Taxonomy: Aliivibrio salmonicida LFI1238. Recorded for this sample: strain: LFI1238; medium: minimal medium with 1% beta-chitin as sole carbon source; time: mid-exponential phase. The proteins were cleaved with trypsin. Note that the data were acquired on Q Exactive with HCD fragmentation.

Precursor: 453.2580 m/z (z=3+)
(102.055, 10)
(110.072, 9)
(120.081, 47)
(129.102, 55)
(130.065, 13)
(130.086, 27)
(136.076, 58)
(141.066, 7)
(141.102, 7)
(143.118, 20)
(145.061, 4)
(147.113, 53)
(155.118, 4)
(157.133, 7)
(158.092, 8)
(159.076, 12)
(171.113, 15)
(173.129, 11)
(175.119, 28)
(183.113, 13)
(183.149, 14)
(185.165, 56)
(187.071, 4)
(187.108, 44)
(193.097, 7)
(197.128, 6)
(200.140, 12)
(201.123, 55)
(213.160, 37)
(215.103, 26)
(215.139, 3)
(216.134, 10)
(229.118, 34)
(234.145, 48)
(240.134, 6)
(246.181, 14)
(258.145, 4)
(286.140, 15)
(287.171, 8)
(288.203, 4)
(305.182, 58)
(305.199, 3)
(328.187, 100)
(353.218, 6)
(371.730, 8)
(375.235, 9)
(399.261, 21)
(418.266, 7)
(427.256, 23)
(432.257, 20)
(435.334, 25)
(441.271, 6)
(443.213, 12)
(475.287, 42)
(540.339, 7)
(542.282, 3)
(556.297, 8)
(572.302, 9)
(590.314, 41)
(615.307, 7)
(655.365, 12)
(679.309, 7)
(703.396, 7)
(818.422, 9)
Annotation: [(147.11, "y1"), (234.15, "y2"), (305.18, "y3"), (418.27, "y4"), (475.29, "y5"), (590.31, "y6"), (703.40, "y7"), (818.42, "y8"), (213.16, "b2"), (328.19, "b3"), (427.26, "b4"), (540.34, "b5"), (655.37, "b6"), (129.10, "y1-H2O"), (130.09, "y1-NH3"), (216.13, "y2-H2O"), (287.17, "y3-H2O"), (201.12, "y4-NH3(2+)"), (572.30, "y6-H2O"), (185.17, "a2"), (399.26, "a4"), (141.07, "int. AS-H2O"), (143.12, "int. GI-CO"), (159.08, "int. AS"), (171.11, "int. GI"), (187.11, "int. DV-CO"), (215.10, "int. DV"), (229.12, "int. LD"), (286.14, "int. LDG"), (441.27, "int. LDVL"), (443.21, "int. DVLD")]
Matches: {"VLDVLDLDGIASK": "99%"}
Modified residues: none
Error: +1.6 ppm
Bond coverage: 11 of 12
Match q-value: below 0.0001
Source protein: Arginine--tRNA ligase (argS, B6EI57)
Residues: 62-74
Measured neutral mass: 1356.752 Da
Order not fixed by the main ion series: V1-L2